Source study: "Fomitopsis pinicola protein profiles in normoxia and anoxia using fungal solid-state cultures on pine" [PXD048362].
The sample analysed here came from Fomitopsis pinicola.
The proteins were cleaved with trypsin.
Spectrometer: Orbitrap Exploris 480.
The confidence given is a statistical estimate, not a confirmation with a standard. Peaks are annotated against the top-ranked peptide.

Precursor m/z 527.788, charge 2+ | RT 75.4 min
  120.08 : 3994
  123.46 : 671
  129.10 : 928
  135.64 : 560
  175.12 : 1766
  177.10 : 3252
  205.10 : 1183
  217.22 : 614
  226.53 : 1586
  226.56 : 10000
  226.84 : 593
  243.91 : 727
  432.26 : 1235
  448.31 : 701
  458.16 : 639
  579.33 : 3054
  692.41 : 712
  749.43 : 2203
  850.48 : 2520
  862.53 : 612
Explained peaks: y1 +R (175.12) | y4 +SGL (432.26) | y5 +F (579.33) | y6 +L (692.41) | y7 +G (749.43) | y8 +T (850.48) | b2 +GF (205.10) | a2 (177.10) | immonium F (120.08)
Likeliest peptide: GFTGLFSGLR
Probability correct: 0.99
Mods: none; Chemical formula: C49H75N13O13; Explained intensity: 53%; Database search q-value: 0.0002; Source protein: Mitochondrial import inner membrane translocase subunit Tim21 (FOMPIDRAFT_1125111, S8E2T6); Neutral mass: 1053.561 Da